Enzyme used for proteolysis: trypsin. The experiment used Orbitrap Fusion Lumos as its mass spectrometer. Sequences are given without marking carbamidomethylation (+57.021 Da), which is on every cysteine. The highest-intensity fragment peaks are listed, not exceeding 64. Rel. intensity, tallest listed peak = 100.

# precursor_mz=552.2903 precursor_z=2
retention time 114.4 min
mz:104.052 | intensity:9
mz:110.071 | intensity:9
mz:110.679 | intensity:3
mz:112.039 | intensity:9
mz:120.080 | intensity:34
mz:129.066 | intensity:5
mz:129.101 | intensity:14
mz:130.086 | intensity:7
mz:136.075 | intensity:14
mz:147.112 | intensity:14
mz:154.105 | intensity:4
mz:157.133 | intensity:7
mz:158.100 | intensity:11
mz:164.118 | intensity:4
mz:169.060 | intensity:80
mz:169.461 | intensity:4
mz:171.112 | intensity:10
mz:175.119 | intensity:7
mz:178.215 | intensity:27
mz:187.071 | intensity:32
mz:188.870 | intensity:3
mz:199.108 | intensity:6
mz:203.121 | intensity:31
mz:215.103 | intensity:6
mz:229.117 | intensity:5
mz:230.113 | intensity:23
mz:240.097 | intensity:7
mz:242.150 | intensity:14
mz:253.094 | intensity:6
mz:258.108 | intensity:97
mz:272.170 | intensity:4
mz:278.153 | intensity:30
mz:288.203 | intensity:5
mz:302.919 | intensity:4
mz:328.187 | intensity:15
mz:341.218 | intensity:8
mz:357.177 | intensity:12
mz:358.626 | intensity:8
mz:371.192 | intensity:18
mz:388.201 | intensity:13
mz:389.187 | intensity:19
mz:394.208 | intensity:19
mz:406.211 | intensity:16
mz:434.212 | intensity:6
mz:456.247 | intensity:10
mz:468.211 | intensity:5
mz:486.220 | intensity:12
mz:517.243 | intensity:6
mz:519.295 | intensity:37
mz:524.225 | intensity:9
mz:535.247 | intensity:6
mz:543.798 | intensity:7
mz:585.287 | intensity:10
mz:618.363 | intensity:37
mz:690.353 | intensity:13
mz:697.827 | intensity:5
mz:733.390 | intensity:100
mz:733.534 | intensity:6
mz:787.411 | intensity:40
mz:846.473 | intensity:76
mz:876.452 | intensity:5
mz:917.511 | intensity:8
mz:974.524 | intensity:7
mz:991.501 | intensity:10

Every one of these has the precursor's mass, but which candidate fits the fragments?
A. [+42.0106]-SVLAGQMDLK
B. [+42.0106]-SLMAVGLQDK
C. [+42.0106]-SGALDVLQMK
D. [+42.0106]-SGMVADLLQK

C, sequence [+42.0106]-SGALDVLQMK.

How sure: high
Peak annotations: 147.112 (y1), 278.153 (y2), 406.211 (y3), 519.295 (y4), 618.363 (y5), 733.390 (y6), 846.473 (y7), 917.511 (y8), 974.524 (y9), 187.071 (b2), 258.108 (b3), 371.192 (b4), 486.220 (b5), 585.287 (b6), 129.101 (y1-H2O), 130.086 (y1-NH3), 388.201 (y3-H2O), 389.187 (y3-NH3), 169.060 (b2-H2O), 240.097 (b3-H2O), 468.211 (b5-H2O), 230.113 (a3), 129.066 (int. GA), 215.103 (int. DV), 229.117 (int. LD), 242.150 (int. LQ), 328.187 (int. LDV), 341.218 (int. VLQ), 357.177 (int. GALD), 456.247 (int. DVLQ), 104.052 (immonium M)